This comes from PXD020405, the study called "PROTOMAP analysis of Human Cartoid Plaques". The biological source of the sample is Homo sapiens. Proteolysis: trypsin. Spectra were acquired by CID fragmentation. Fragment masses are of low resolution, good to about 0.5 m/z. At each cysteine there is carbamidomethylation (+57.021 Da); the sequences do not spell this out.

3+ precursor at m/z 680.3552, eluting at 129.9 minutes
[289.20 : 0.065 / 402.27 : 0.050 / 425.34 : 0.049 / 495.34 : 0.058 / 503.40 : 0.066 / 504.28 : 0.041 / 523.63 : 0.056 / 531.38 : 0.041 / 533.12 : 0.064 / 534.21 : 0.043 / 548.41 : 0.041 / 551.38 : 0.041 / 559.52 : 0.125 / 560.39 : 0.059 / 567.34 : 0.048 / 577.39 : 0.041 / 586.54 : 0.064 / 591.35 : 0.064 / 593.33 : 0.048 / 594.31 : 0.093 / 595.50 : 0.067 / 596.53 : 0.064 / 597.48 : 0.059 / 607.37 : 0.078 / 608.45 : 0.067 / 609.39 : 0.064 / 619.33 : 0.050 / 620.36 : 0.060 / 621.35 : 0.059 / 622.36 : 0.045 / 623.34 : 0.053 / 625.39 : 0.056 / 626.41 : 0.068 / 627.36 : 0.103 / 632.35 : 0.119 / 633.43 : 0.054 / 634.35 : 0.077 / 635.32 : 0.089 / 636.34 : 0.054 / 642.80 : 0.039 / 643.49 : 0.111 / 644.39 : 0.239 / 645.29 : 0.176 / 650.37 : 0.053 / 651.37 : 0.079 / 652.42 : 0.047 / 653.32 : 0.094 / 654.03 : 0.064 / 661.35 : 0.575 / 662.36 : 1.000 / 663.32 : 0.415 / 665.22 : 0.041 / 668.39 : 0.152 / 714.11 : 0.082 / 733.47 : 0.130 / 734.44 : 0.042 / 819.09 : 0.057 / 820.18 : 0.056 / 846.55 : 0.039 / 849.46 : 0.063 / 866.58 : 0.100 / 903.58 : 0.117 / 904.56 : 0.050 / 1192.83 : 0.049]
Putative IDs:
1. FSM(ox)LVAAIQ(deam)SAGLTETLNR (about even, 55%)
2. FSM(ox)LVAAIQSAGLTETLNR isolated at M+1 (about even, 40%)
Deamidation and a 13C precursor both add about 1 Da.
From protein: Transforming growth factor-beta-induced protein ig-h3 (TGFBI, Q15582)
Peak labels (best match): y2 (289.20) | y3 (402.27) | b4 (495.34) | y4 (503.40) | y10(2+) (531.38) | b5 (594.31) | y5 (632.35) | y5+i (633.43) | y12-18(2+) (643.49) | b13(2+) (654.03) | y6 (733.47) | y6+i (734.44) | y7 (846.55) | b8 (849.46) | y8 (903.58) | y8+i (904.56)